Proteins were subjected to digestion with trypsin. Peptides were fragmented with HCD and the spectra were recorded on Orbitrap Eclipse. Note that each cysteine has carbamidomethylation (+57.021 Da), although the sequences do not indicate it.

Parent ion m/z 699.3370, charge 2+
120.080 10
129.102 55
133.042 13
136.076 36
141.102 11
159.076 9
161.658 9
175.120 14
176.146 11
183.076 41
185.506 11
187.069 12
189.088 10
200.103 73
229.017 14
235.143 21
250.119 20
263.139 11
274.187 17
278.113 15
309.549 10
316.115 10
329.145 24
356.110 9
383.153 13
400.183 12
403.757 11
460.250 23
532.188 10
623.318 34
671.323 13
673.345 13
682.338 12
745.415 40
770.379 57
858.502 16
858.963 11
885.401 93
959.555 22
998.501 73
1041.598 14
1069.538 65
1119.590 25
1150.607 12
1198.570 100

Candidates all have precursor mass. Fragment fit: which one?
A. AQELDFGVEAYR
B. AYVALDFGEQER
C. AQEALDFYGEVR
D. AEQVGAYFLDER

Choice C, AQEALDFYGEVR.

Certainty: almost certain, 99%
Peak labels: 1198.570 y10, 885.401 y7, 998.501 y8, 200.103 b2, 1069.538 y9, 770.379 y6, 183.076 b2-NH3, 136.076 imm. Y, 623.318 y5, 329.145 b3, 460.250 y4, 274.187 y2, 175.120 y1, 383.153 b4-NH3, 400.183 b4, 120.080 imm. F